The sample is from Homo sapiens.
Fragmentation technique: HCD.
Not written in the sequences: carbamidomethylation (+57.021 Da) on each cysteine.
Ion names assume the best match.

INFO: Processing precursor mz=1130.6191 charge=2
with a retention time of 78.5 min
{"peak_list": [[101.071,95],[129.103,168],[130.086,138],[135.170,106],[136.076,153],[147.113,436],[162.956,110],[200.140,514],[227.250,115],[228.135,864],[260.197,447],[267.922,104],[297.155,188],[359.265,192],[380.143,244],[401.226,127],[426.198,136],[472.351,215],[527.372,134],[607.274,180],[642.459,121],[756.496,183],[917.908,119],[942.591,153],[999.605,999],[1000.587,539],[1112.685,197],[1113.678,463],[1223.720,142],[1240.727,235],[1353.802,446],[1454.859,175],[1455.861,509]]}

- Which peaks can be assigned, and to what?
  147.113,y1 +K
260.197,y2 +L
359.265,y3 +V
472.351,y4 +L
642.459,y6 +GL
756.496,y7 +N
942.591,y8 +W
999.605,y9 +G
1112.685,y10 +L
1240.727,y11 +Q
1353.802,y12 +L
1454.859,y13 +T
228.135,b2 +NL
607.274,b5 +SEY
129.103,y1-H2O
130.086,y1-NH3
1223.720,y11-NH3
297.155,b3-H2O
426.198,b4-H2O
200.140,a2
380.143,int SEY
101.071,imm. Q
136.076,imm. Y

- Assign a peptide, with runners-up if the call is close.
  NLSEYAQTLQLGWNGLLVLK
Match confidence: 99%

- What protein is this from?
  Putative RNA-binding protein 15B (RBM15B, Q8NDT2), residues 710 to 729.